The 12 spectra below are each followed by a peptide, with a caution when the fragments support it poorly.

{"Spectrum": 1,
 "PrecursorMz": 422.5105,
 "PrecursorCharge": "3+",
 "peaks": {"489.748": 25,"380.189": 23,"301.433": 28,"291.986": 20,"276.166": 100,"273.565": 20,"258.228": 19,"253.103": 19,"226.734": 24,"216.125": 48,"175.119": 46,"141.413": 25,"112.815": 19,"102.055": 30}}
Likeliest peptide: none found
Measured neutral mass: 1264.510 Da

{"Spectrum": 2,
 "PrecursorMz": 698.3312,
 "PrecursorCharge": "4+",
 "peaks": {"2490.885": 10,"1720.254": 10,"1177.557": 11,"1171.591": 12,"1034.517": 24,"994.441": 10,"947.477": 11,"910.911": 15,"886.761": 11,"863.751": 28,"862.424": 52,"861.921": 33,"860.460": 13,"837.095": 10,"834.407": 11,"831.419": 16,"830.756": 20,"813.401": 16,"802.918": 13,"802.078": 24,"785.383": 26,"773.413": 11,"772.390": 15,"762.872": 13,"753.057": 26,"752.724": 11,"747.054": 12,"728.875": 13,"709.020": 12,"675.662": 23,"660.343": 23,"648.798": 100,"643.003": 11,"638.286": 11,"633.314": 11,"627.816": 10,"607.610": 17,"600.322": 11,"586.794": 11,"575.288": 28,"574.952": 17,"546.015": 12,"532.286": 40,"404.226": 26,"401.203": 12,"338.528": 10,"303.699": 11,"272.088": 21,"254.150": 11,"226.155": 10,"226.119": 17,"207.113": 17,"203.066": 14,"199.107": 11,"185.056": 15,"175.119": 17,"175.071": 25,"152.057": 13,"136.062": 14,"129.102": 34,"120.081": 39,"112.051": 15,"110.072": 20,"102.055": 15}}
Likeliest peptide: DSSFTEVPRS(ph)PKHAHSSSLQQAASR [leaning]; DSSFT(ph)EVPRSPKHAHSSSLQQAASR [doubtful]; DSS(ph)FTEVPRSPKHAHSSSLQQAASR [doubtful]
Measured neutral mass: 2789.296 Da
Fragment ions for the first candidate: 102.055 = imm(E) | 110.072 = imm(H) | 120.081 = imm(F) | 175.071 = a2 | 175.119 = y1 | 185.056 = b2-H2O | 203.066 = b2 | 272.088 = b3-H2O | 404.226 = y4 | 532.286 = y5 | 660.343 = y6 | 675.662 = y18^3+ | 785.383 = y21^3+ | 802.918 = y15^2+ | 834.407 = y22^3+ | 860.460 = y8 | 947.477 = y9 | 1034.517 = y10 | 1171.591 = y11 | 1177.557 = y21^2+

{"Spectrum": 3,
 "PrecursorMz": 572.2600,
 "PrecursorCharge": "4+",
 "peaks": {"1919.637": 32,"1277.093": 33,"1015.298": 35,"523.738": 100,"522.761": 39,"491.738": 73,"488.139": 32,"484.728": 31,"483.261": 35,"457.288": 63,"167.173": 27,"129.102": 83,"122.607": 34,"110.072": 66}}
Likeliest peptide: unidentified
Measured neutral mass: 2285.011 Da

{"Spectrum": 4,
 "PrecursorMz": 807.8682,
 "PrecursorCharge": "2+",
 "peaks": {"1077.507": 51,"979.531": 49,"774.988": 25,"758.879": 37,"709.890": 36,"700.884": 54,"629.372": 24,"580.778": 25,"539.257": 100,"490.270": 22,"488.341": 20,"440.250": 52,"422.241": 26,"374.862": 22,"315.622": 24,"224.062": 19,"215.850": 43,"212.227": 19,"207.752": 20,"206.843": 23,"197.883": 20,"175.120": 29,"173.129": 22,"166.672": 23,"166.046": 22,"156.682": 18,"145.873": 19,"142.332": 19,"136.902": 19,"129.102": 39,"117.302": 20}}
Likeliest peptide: none found
Measured neutral mass: 1613.722 Da

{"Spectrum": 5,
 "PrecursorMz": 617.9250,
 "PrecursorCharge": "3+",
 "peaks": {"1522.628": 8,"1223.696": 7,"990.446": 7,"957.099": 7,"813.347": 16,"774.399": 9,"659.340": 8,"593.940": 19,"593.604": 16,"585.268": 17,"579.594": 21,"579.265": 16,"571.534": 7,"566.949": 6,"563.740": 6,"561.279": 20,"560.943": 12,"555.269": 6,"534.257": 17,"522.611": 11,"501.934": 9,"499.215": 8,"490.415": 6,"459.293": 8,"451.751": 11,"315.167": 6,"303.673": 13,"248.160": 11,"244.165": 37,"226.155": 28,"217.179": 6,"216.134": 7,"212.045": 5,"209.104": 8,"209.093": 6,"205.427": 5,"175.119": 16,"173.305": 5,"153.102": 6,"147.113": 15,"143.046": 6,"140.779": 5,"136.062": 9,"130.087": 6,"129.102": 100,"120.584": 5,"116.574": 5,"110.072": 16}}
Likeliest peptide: none found
Measured neutral mass: 1850.753 Da

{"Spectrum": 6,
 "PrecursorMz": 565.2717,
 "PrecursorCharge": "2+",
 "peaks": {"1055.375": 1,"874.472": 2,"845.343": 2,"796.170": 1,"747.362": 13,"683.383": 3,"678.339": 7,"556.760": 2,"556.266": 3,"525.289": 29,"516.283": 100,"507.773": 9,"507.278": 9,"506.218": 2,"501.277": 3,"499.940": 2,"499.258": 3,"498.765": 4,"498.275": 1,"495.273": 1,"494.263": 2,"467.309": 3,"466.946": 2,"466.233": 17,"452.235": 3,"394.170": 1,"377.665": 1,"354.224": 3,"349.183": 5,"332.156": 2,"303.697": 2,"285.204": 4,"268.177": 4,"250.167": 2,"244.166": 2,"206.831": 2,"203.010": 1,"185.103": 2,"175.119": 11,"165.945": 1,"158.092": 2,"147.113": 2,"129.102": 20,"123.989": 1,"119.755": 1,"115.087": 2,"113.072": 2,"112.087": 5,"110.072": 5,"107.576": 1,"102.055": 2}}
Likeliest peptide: KRS(ph)ISESSR [confident]
Backbone bonds with an ion: 4 of 8
Measured neutral mass: 1128.529 Da
Fragment ions: 102.055 = imm(E) | 112.087 = imm(R-NH3) | 158.092 = y1-NH3 | 175.119 = y1 | 268.177 = b2-NH3 | 285.204 = b2 | 332.156 = y3-NH3 | 349.183 = y3 | 354.224 = b3-H3PO4 | 452.235 = y8-H3PO4^2+ | 467.309 = b4-H3PO4 | 516.283 = precursor-H3PO4^2+ | 556.266 = precursor-H2O^2+ | 556.760 = precursor-NH3^2+ | 678.339 = y6 | 683.383 = b6-H3PO4 | 747.362 = y7-H3PO4 | 845.343 = y7

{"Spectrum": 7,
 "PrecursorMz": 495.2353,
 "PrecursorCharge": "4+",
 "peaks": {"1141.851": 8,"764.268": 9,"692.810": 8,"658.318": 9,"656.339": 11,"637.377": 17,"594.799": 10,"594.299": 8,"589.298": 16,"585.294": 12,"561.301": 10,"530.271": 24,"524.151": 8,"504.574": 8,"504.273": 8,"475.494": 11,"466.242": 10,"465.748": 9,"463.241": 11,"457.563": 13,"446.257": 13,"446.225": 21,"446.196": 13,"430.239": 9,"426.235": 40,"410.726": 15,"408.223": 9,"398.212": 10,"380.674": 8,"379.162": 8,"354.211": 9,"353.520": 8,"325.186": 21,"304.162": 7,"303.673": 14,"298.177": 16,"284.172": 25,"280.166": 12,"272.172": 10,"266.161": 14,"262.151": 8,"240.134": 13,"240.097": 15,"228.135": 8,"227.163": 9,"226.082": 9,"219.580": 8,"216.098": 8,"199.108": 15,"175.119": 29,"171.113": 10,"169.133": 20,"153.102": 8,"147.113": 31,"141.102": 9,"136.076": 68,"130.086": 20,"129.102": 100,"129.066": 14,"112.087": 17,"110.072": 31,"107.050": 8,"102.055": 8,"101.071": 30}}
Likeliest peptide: TPVQYSQQQNS(ph)PQKHK [confident]
Backbone bonds with an ion: 7 of 15
Measured neutral mass: 1976.912 Da
Fragment ions: 101.071 = imm(Q) | 110.072 = imm(H) | 129.102 = y1-H2O | 130.086 = y1-NH3 | 136.076 = imm(Y) | 147.113 = y1 | 171.113 = a2 | 199.108 = b2 | 262.151 = y4-NH3^2+ | 266.161 = y2-H2O | 280.166 = b3-H2O | 284.172 = y2 | 298.177 = b3 | 325.186 = internal PVQ | 354.211 = internal PQK | 379.162 = internal QYS | 408.223 = b4-H2O | 410.726 = y7-H3PO4^2+ | 426.235 = b4 | 561.301 = a5 | 589.298 = b5 | 637.377 = y5 | 658.318 = b6-H2O

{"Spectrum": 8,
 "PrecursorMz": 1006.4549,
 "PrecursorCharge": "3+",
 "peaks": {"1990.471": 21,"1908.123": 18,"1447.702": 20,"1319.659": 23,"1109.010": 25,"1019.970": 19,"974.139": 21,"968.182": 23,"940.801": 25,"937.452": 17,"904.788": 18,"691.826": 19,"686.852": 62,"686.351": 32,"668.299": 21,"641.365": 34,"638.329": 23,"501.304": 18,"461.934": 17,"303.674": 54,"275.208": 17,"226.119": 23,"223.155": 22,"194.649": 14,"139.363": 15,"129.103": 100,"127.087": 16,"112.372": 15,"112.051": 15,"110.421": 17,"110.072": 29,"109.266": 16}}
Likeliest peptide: none found
Measured neutral mass: 3016.343 Da

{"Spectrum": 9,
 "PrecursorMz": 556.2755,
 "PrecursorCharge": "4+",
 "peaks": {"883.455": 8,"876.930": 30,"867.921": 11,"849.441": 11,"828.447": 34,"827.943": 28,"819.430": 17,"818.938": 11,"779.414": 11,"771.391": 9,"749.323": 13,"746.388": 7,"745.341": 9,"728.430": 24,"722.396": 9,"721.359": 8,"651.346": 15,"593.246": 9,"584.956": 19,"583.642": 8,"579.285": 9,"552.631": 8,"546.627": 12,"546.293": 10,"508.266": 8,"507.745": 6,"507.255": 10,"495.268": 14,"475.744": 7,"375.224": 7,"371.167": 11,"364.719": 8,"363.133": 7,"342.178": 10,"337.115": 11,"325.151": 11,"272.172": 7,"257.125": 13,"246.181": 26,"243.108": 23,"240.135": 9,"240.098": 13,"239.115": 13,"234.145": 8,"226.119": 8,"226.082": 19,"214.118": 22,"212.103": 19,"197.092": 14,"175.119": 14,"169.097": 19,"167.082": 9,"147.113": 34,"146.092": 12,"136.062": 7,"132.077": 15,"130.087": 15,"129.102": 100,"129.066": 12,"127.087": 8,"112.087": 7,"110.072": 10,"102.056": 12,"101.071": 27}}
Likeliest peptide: VNQQPNTSDKKSS(ph)PQKEVK [tentative]; VNQQPNT(ph)SDKKSSPQKEVK [doubtful]; VNQQPNTSDKKS(ph)SPQKEVK [doubtful]; VNQQPNTS(ph)DKKSSPQKEVK [doubtful]
Measured neutral mass: 2221.073 Da
Fragment ions for the first candidate: 101.071 = imm(Q) | 102.056 = imm(E) | 129.102 = y1-H2O | 130.087 = y1-NH3 | 147.113 = y1 | 197.092 = b2-NH3 | 214.118 = b2 | 246.181 = y2 | 325.151 = b3-NH3 | 342.178 = b3 | 364.719 = y6^2+ | 371.167 = internal NQQ | 375.224 = y3 | 584.956 = y15^3+ | 722.396 = y13-H3PO4^2+ | 728.430 = y6 | 779.414 = y14-H3PO4^2+ | 827.943 = y15-H3PO4^2+ | 828.447 = y15-H3PO4^2+ isotope | 867.921 = y15-H2O^2+ | 876.930 = y15^2+

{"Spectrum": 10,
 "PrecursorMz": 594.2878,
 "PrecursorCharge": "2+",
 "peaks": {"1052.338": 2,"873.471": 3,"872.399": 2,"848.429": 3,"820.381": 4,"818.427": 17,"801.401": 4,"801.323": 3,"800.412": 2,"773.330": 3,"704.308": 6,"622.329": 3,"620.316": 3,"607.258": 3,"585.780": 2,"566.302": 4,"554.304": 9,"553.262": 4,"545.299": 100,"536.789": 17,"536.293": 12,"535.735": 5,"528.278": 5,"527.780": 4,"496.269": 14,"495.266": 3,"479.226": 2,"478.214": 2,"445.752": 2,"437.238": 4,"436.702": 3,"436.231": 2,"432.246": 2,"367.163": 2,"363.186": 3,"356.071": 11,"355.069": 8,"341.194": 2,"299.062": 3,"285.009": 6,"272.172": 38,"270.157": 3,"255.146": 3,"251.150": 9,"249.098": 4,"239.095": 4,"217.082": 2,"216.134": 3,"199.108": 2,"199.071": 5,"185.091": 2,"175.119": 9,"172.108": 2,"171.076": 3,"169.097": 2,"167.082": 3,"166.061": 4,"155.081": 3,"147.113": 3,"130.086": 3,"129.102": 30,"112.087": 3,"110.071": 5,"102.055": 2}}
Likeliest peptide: QAPRAPQS(ph)PR [confident]
Backbone bonds with an ion: 2 of 9
Measured neutral mass: 1186.561 Da
Fragment ions: 112.087 = imm(R-NH3) | 169.097 = internal AP | 172.108 = a2 | 175.119 = y1 | 255.146 = y2-NH3 | 272.172 = y2 | 341.194 = y3-H3PO4 | 436.231 = b4-NH3 | 445.752 = y8-H3PO4^2+ | 545.299 = precursor-H3PO4^2+ | 566.302 = y5-H3PO4 | 585.780 = precursor-NH3^2+ | 818.427 = b8-H3PO4

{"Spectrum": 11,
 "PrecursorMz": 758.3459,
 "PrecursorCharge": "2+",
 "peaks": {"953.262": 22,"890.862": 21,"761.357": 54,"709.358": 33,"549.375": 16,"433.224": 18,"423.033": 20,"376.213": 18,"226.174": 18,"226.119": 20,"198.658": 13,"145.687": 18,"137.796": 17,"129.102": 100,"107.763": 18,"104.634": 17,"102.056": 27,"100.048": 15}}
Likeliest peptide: no reliable match
Measured neutral mass: 1514.677 Da

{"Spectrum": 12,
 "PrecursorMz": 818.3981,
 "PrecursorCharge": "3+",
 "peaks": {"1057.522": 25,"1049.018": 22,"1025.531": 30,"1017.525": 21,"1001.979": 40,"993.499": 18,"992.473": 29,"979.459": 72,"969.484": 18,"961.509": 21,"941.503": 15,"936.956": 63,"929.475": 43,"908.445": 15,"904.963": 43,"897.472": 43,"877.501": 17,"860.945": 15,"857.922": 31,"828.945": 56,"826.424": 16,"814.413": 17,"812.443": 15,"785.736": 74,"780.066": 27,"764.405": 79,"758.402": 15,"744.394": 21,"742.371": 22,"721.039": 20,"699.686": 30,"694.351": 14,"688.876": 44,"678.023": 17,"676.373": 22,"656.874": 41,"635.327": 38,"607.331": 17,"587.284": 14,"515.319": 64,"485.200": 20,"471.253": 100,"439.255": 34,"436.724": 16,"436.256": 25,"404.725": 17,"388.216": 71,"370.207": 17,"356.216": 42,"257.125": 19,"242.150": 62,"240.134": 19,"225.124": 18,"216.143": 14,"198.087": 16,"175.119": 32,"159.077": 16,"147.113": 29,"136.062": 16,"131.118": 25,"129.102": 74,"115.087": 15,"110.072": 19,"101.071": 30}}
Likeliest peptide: no confident match
Measured neutral mass: 2452.172 Da

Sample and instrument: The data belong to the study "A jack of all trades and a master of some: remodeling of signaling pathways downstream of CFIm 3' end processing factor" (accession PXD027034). Organism of origin: Homo sapiens. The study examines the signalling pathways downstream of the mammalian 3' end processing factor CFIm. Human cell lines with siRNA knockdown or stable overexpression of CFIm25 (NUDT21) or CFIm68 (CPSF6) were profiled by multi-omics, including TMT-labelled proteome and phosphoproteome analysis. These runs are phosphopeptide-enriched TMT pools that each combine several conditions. MS instrument: Q Exactive HF.